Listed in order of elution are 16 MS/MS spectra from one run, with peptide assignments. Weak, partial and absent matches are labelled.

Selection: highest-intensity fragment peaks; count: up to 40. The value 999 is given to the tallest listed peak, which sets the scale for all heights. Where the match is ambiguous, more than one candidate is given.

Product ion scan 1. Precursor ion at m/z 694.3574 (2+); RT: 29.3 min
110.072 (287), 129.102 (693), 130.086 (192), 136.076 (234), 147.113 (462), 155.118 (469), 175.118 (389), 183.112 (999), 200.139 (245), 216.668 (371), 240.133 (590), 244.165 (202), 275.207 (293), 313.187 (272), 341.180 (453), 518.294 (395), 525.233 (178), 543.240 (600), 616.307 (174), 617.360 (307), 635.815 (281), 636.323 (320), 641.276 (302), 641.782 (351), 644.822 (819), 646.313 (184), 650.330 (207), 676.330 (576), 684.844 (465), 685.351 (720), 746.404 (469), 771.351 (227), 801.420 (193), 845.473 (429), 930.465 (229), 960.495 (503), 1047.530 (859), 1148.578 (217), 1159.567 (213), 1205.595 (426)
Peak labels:
b2	183.112
y9	1047.530
prec-H2O²⁺	685.351
y1-H2O	129.102
b6	543.240
b3	240.133
y8	960.495
y6	746.404
a2	155.118
y1	147.113
b4	341.180
y7	845.473
y11	1205.595
y4	518.294
y5	617.360
y2	275.207
a4	313.187
b8	771.351
y10	1148.578
y1-NH3	130.086
b6-H2O	525.233
Assignment: (+26.02)-VGGTSDVEVNEKK
Conf.: medium, 70%
Runners-up: something else [very low, 30%]

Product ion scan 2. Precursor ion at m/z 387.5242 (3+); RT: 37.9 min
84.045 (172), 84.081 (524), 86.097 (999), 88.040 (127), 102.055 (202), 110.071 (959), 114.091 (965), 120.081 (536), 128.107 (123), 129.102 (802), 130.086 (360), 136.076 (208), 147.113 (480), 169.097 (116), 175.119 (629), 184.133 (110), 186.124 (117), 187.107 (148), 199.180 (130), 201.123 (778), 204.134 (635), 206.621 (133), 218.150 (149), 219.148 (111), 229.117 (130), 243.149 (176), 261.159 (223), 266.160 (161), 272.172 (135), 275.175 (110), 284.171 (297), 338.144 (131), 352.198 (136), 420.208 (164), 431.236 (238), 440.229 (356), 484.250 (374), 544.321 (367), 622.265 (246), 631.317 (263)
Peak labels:
Imm-L/I	86.097
Imm-H	110.071
y1-H2O	129.102
y2	204.134
Imm-K-NH3	84.081
y1	147.113
y1-NH3	130.086
b3	440.229
y6	622.265
Imm-Y	136.076
Imm-E	102.055
Imm-E-H2O	84.045
y4	420.208
y2-NH3	187.107
Imm-D	88.040
y2-H2O	186.124
a2	275.175
Assignment: (+26.02)-LYHVSDSEGK
Conf.: fairly high, 85%
Runners-up: something else [very low, 15%]
PTMs: an acetaldehyde adduct on the N-terminus
Monoisotopic mass: 1159.5510 Da

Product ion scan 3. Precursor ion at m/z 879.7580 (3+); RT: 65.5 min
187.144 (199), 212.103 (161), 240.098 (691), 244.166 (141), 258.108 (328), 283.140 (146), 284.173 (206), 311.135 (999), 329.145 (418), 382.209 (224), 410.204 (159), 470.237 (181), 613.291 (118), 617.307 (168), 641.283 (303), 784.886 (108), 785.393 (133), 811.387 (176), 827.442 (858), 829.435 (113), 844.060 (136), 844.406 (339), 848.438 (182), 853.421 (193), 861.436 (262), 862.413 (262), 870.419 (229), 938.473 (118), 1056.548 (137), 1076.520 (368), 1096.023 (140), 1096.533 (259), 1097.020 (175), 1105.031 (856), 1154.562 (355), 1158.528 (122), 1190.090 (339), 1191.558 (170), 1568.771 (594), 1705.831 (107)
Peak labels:
b3-H2O	311.135
y7	827.442
y19²⁺	1105.031
b2-H2O	240.098
y14	1568.771
b3	329.145
y18²⁺	1076.520
y20²⁺	1154.562
y21²⁺	1190.090
y15-H2O²⁺	844.406
b2	258.108
y19-H2O²⁺ isotope	1096.533
y2	284.173
y15²⁺	853.421
y4	470.237
y5	617.307
b4-H2O	410.204
y19-H2O²⁺	1096.023
y9	1056.548
y14²⁺ isotope	785.393
y8-NH3	938.473
y14²⁺	784.886
y15	1705.831
Assignment: EQAVGPWYHPSAQETQPLFGEHK selected as M+1
Conf.: high, 99%
PTMs: none
Monoisotopic mass: 2635.2455 Da

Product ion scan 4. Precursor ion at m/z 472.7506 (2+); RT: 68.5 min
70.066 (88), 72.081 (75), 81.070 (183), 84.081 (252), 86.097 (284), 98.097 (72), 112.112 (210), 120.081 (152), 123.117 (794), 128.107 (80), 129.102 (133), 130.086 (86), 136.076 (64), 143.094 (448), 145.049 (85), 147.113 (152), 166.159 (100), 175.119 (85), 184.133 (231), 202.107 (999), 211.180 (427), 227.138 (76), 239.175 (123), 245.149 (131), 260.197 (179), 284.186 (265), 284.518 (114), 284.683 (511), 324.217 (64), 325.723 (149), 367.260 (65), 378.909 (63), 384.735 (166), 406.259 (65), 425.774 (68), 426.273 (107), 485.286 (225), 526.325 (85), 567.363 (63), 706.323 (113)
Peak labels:
a2	211.180
Imm-L/I	86.097
Imm-K-NH3	84.081
y2	260.197
y1	147.113
y1-H2O	129.102
b2	239.175
y6	706.323
y1-NH3	130.086
Imm-V	72.081
a1	98.097
Assignment: (+26.02)-VLEDSDLK
Conf.: low, 40%
Runners-up: something else [low, 60%]

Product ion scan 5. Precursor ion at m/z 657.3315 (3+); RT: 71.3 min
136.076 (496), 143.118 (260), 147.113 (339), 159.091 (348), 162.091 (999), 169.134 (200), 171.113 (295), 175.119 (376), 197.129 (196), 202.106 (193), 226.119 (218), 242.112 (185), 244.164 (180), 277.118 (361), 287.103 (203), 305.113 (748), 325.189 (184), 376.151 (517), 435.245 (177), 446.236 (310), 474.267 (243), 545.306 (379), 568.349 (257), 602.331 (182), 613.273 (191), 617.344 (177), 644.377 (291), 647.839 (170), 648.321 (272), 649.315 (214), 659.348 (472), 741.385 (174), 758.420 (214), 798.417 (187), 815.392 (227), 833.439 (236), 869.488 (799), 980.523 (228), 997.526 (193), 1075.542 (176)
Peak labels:
a1	162.091
y8	869.488
b2	305.113
b3	376.151
y5	545.306
a2	277.118
y1	147.113
int(VA)	171.113
y6	644.377
int(VA-CO)	143.118
y4	474.267
y15²⁺	833.439
y9-NH3	980.523
int(QP)	226.119
b2-H2O	287.103
y9	997.526
int(VQP)	325.189
y8²⁺	435.245
y11²⁺	617.344
y13²⁺	741.385
Assignment: (+42.01)-FDALTM(+15.99)HVQPQVAAQQK
Conf.: fairly high, 85%
Runners-up: something else [very low, 15%]
PTMs: acetylation on the N-terminus and oxidation on M6
Monoisotopic mass: 1968.9727 Da

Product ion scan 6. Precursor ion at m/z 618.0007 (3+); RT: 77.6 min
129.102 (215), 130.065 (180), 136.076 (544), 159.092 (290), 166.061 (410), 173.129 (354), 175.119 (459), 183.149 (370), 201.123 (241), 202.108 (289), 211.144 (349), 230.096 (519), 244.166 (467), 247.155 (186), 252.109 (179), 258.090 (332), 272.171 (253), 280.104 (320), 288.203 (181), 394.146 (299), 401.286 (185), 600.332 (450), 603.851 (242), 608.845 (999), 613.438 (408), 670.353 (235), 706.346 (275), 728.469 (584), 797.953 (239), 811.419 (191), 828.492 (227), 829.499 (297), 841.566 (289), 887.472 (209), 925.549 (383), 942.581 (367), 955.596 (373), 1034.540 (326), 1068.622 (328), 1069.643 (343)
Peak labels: no ion series assigned
Assignment: not identified

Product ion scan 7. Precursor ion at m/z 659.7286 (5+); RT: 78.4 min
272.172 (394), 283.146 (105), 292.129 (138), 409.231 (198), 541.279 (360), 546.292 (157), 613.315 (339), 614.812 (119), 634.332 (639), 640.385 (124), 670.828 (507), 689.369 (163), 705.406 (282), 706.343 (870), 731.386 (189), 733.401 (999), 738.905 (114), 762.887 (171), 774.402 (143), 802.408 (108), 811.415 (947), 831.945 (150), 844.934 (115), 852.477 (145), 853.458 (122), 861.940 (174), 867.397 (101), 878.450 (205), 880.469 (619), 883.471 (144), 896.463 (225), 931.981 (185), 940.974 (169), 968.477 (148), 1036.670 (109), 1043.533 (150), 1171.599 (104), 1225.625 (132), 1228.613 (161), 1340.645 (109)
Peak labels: no ion series assigned
Assignment: no reliable match

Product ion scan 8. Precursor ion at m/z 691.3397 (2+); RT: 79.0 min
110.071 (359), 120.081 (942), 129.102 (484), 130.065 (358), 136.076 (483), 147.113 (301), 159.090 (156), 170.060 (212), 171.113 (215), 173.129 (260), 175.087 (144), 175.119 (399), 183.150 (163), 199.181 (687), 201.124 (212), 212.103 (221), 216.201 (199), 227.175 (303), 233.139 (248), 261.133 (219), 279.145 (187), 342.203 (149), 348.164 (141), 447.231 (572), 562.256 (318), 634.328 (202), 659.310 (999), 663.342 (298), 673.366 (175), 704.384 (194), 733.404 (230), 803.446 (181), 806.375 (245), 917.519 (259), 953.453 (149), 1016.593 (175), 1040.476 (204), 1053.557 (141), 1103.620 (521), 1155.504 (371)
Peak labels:
y6	659.310
Imm-F	120.081
a2	199.181
y4	447.231
y1	175.119
y10	1155.504
y5	562.256
b2	227.175
y7	806.375
y9	1040.476
b3	342.203
y8	953.453
Assignment: IIDSFFPN(+0.98)GSQR
Conf.: high, 99%
PTMs: deamidation on N8
Monoisotopic mass: 1380.6674 Da

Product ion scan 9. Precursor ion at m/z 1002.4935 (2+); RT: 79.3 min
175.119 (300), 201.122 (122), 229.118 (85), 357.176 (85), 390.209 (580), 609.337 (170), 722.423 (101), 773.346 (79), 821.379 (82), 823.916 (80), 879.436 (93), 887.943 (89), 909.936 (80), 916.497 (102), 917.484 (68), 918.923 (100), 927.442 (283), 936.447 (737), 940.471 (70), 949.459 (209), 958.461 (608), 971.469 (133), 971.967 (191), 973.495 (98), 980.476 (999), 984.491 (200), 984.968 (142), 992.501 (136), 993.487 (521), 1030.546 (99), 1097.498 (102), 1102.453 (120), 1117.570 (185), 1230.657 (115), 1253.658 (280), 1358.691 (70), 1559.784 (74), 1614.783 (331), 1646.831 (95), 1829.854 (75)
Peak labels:
prec-H2O²⁺	993.487
y1	175.119
y5	609.337
a2	201.122
y7	916.497
y6	722.423
y15-H2O²⁺	879.436
b2	229.118
b3	357.176
b7	773.346
b16	1829.854
Assignment: DLQSSNQLSDH(+57.02)ISSLFR
Conf.: low, 40%
Runners-up: something else [low, 60%]

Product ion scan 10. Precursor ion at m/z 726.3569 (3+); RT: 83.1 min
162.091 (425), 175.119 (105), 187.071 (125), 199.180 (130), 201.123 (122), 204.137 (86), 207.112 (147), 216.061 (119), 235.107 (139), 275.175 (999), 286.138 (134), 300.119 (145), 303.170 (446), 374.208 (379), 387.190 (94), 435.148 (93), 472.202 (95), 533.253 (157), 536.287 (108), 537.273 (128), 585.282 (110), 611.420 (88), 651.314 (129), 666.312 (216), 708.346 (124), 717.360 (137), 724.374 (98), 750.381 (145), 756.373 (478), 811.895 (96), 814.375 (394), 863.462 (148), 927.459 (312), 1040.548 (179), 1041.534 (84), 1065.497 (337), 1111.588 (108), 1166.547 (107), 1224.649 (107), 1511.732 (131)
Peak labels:
a2	275.175
y13²⁺	756.373
b2	303.170
y6	814.375
b3	374.208
y7	927.459
b5	666.312
y8	1040.548
y7-CH4SO	863.462
int(YA-CO)	207.112
y6-CH4SO	750.381
int(PSD)	300.119
int(YA)	235.107
y13	1511.732
y5	651.314
b4	537.273
y9	1111.588
y4	536.287
y13-CH4SO²⁺	724.374
y14-H2O²⁺	811.895
int(PSDTA)	472.202
Assignment: (+26.02)-LYAYEPSDTALLYDNM(+15.99)KK
Conf.: fairly high, 90%
PTMs: an acetaldehyde adduct on the N-terminus and oxidation on M16
Monoisotopic mass: 2176.0398 Da

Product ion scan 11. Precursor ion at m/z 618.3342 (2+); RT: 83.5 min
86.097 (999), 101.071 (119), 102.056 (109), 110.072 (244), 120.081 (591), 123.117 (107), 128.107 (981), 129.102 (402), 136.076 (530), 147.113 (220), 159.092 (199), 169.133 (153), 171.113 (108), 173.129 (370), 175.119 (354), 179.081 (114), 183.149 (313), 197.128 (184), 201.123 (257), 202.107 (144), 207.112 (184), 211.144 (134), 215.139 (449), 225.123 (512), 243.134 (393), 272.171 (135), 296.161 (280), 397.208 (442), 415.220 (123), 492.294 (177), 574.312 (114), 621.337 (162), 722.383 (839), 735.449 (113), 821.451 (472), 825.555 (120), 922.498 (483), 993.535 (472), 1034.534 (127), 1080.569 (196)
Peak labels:
Imm-L/I	86.097
a1	128.107
y6	722.383
Imm-F	120.081
b2-H2O	225.123
y8	922.498
y9	993.535
y7	821.451
a2	215.139
b4-H2O	397.208
b2	243.134
int(TV-CO)	173.129
y1	175.119
b3-H2O	296.161
int(TV)	201.123
y10	1080.569
y4	492.294
y5	621.337
b4	415.220
Imm-E	102.056
Assignment: (+42.01)-LSATVTEAFVR
Conf.: fairly high, 85%
Runners-up: something else [very low, 15%]
PTMs: acetylation on the N-terminus
Monoisotopic mass: 1234.6558 Da

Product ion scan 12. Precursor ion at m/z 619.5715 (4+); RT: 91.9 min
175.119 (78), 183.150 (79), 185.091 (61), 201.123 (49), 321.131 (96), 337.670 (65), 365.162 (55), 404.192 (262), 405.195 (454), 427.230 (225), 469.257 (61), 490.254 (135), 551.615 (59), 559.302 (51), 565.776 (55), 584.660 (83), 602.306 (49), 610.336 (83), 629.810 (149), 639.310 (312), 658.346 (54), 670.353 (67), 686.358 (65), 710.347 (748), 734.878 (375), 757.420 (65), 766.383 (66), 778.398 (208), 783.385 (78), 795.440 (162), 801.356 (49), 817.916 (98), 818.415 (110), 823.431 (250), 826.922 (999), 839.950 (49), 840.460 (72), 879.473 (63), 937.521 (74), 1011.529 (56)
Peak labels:
y14²⁺	826.922
b6	710.347
y12²⁺	734.878
b5	639.310
b7	823.431
b3	427.230
y13²⁺	778.398
a7	795.440
y10²⁺	629.810
y12³⁺	490.254
y14-NH3²⁺	818.415
y14-H2O²⁺	817.916
y1	175.119
y11²⁺	686.358
y5²⁺	337.670
int(PS)	185.091
y14³⁺	551.615
y9²⁺	565.776
y4	559.302
Assignment: (+42.01)-RLDPDAIPSPIQVIEDDRNNR
Conf.: low, 40%
Runners-up: (+42.01)-RIDPDAIPSPIQVIEDDRNNR [low, 40%]; something else [very low, 20%]

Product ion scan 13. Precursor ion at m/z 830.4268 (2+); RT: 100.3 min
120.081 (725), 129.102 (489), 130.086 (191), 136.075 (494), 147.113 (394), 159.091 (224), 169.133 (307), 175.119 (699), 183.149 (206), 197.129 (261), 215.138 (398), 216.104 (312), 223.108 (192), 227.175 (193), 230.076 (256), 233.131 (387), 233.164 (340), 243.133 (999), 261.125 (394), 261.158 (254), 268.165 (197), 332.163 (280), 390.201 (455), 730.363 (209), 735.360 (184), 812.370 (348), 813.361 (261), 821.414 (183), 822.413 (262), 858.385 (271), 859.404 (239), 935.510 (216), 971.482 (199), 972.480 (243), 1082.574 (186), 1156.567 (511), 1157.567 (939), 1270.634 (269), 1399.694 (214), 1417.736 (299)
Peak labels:
b2	243.133
y9 isotope	1157.567
Imm-F	120.081
y1	175.119
y9	1156.567
Imm-Y	136.075
b3	390.201
a2	215.138
y7 isotope	972.480
y11-NH3	1399.694
y7	971.482
prec-NH3²⁺	821.414
Assignment: IEFIGQIELYYDR selected as M+1
Conf.: high, 99%
PTMs: none
Monoisotopic mass: 1657.8352 Da

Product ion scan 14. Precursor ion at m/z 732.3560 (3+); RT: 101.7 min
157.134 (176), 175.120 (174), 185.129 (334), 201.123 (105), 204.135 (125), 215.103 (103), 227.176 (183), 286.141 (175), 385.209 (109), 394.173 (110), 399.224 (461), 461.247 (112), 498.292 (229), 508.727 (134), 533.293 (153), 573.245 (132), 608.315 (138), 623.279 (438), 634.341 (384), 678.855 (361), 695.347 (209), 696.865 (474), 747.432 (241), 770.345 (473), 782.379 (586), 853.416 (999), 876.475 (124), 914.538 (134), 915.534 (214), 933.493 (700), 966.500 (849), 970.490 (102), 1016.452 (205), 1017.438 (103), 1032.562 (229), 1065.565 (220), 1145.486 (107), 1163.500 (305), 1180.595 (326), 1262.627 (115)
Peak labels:
y9	933.493
b6	770.345
int(VGEI)	399.224
b5	623.279
y6	634.341
b9	1163.500
y7	747.432
y10	1032.562
b8-H2O	1016.452
int(EVG)	286.141
y5	533.293
b8-H2O²⁺	508.727
b9-H2O²⁺	573.245
y2	204.135
y8	876.475
y12	1262.627
b9-H2O	1145.486
b8-NH3	1017.438
Assignment: (+42.01)-HTDVQFYTEVGEITTDLGK
Conf.: low, 50%
Runners-up: something else [low, 50%]

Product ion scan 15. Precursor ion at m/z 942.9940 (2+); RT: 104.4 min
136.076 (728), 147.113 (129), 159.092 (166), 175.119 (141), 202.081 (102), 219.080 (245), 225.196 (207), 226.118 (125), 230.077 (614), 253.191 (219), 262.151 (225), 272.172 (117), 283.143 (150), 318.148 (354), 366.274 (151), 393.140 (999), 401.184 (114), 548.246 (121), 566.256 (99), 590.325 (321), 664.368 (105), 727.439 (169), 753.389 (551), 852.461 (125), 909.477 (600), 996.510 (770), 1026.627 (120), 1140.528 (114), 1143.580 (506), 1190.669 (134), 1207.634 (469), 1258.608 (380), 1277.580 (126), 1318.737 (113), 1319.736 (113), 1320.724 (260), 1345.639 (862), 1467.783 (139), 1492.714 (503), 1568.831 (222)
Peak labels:
Imm-Y	136.076
b2	253.191
a2	225.196
Imm-W	159.092
b3	366.274
y1	147.113
y11	1277.580
y10	1140.528
Assignment: (+26.02)-LIILEHYSQASEWAAK
Conf.: very low, 35%
Runners-up: something else [medium, 65%]

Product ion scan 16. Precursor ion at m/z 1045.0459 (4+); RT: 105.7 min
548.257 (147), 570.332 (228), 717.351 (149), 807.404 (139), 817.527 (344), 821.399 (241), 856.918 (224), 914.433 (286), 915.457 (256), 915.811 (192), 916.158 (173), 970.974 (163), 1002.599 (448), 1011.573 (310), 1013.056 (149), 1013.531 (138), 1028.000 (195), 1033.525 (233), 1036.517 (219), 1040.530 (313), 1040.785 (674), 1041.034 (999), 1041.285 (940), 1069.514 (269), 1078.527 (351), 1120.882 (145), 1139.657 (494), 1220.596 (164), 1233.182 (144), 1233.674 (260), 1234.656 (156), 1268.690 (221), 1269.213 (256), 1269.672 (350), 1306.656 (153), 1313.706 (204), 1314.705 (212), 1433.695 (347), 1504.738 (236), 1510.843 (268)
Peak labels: no ion series assigned
Assignment: unassigned

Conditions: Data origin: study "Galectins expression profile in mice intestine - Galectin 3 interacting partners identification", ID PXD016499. The sample under study is from Mus musculus. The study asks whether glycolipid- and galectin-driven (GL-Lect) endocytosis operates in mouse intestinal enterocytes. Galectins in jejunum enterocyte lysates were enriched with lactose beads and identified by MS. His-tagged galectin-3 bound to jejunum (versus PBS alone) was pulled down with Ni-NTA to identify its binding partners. Experimental condition: strain: C57BL/6; material: jejunum enterocytes. Digested with trypsin. Fragmentation technique: HCD.